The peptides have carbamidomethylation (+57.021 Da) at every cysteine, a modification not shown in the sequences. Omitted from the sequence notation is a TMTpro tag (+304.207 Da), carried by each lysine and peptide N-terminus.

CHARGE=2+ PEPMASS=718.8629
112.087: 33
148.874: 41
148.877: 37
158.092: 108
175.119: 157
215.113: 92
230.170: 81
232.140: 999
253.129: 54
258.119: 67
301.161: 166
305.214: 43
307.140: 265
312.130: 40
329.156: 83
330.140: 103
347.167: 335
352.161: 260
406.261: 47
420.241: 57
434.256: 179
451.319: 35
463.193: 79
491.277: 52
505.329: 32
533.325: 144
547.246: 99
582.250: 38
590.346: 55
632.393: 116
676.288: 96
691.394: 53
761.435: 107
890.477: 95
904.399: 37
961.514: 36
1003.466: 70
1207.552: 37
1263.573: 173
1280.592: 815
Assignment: EVVEEAEN(deam)GR
Assignment confidence: 0.99
PTMs: deamidation on N8
Theoretical neutral mass: 1435.7115 Da
Protein's organism: Mus musculus
Stretches of unproven order: none
Annotation:
112.087: 33 = imm R-NH3
148.874: 41 = n/a
148.877: 37 = n/a
158.092: 108 = y1-NH3
175.119: 157 = y1
215.113: 92 = y2-NH3
230.170: 81 = n/a
232.140: 999 = y2
253.129: 54 = n/a
258.119: 67 = n/a
301.161: 166 = n/a
305.214: 43 = cleaved tag
307.140: 265 = n/a
312.130: 40 = n/a
329.156: 83 = y3-H2O
330.140: 103 = y3-NH3
347.167: 335 = y3
352.161: 260 = n/a
406.261: 47 = a1
420.241: 57 = n/a
434.256: 179 = b1
451.319: 35 = n/a
463.193: 79 = n/a
491.277: 52 = n/a
505.329: 32 = a2
533.325: 144 = b2
547.246: 99 = y5
582.250: 38 = n/a
590.346: 55 = n/a
632.393: 116 = b3
676.288: 96 = y6
691.394: 53 = n/a
761.435: 107 = b4
890.477: 95 = b5
904.399: 37 = y8
961.514: 36 = b6
1003.466: 70 = y9
1207.552: 37 = n/a
1263.573: 173 = n/a
1280.592: 815 = n/a

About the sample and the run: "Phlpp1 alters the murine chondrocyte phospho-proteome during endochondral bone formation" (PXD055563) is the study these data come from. The biological material was derived from Mus musculus. The sample: material: chondrocytes; extract: total protein (unenriched); fraction: 11. Enzyme: trypsin. Measured on Orbitrap Fusion Lumos.